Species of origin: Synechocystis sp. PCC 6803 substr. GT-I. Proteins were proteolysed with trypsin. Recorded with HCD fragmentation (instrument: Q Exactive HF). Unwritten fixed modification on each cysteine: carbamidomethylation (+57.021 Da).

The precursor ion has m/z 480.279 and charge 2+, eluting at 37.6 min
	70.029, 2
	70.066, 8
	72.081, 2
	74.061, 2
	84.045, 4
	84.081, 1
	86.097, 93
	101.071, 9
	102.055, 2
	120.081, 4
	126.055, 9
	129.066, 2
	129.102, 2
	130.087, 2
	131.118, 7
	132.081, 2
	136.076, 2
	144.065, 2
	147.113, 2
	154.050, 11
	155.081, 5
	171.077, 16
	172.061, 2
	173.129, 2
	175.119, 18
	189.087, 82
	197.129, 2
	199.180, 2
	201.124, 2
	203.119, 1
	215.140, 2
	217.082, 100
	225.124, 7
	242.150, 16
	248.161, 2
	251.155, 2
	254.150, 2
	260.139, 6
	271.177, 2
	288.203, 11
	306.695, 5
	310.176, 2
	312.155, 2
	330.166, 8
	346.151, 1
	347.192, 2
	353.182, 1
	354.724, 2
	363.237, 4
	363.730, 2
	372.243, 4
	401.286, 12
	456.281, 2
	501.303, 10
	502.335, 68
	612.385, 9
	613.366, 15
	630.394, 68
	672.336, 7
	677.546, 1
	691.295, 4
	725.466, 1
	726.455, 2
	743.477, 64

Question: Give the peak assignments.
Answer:
m/z 175.119: y1+ +R
m/z 288.203: y2+ +I
m/z 401.286: y3+ +L
m/z 502.335: y4+ +T
m/z 630.394: y5+ +Q
m/z 743.477: y6+ +L
m/z 372.243: y6++
m/z 217.082: b2+ +SE
m/z 330.166: b3+ +L
m/z 271.177: y2-NH3+
m/z 612.385: y5-H2O+
m/z 613.366: y5-NH3+
m/z 306.695: y5-H2O++
m/z 725.466: y6-H2O+
m/z 726.455: y6-NH3+
m/z 363.237: y6-H2O++
m/z 363.730: y6-NH3++
m/z 312.155: b3-H2O+
m/z 189.087: a2+
m/z 197.129: int. TL-H2O
m/z 215.140: int. TL
m/z 242.150: int. LQ
m/z 456.281: int. LQTL
m/z 74.061: immonium T
m/z 84.045: immonium E-H2O
m/z 86.097: immonium L/I
m/z 101.071: immonium Q
m/z 102.055: immonium E

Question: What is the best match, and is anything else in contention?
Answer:
  SELQTLIR, 0.99